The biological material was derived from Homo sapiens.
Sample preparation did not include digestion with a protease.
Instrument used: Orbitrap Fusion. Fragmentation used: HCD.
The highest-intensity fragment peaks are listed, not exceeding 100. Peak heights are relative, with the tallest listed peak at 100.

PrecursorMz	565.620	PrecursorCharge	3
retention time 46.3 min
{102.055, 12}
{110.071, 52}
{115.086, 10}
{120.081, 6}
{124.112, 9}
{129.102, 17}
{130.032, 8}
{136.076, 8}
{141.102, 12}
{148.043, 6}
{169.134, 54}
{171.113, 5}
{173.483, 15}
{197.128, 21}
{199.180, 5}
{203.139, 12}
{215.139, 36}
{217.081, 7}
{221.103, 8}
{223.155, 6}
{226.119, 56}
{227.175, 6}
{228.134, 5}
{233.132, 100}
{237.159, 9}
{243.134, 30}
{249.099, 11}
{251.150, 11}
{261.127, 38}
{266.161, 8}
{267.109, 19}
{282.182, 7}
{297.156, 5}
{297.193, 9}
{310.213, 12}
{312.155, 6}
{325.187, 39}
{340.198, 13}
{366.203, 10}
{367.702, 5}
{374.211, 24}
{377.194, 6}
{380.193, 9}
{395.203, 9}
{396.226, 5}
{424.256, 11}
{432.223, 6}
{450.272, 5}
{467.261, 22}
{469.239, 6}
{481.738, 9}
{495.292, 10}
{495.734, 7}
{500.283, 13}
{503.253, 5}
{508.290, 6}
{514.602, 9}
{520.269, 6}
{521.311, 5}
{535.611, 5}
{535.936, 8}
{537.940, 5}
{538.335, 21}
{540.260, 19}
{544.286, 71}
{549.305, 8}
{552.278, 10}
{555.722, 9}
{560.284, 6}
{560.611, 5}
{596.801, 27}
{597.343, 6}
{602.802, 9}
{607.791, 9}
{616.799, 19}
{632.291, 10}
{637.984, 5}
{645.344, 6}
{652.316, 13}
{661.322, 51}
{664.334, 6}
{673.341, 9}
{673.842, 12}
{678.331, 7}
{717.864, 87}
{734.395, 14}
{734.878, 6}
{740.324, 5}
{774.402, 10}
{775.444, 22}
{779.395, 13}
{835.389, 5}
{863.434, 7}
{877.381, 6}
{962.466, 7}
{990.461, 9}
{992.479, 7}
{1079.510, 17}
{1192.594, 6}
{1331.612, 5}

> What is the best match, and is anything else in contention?
M[Oxidation]LLELSEEHKEHLA (prob. 0.99)

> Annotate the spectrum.
233.132 = a2 | 717.864 = y12++ | 544.286 = precursor-CH4SO+++ | 226.119 = y4-H2O++ | 110.071 = Imm-H | 661.322 = y11++ | 261.127 = b2 | 215.139 = internal LE-CO | 243.134 = internal LE | 596.801 = y10++ | 374.211 = b3 | 197.128 = b2-CH4SO | 540.260 = y9++ | 267.109 = internal EH | 1079.510 = y9 | 734.395 = y6 | 652.316 = y11-H2O++ | 340.198 = y3 | 310.213 = b3-CH4SO | 102.055 = Imm-E | 203.139 = y2 | 249.099 = internal EH-H2O | 251.150 = internal HL | 774.402 = y13++ | 395.203 = internal EHK | 380.193 = internal EHL | 266.161 = internal HK | 992.479 = y8 | 863.434 = y7 | 678.331 = b11++ | 217.081 = internal SE | 432.223 = y7++ | 508.290 = internal KEHL | 223.155 = internal HL-CO | 469.239 = y4 | 227.175 = internal LL | 377.194 = internal EHK-H2O | 1192.594 = y10 | 367.702 = y6++ | 199.180 = internal LL-CO | 503.253 = b4

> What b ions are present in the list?
b2, b3, b4 and b11.

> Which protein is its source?
COMM domain-containing protein 2 (COMMD2, Q86X83), residues 1 to 14.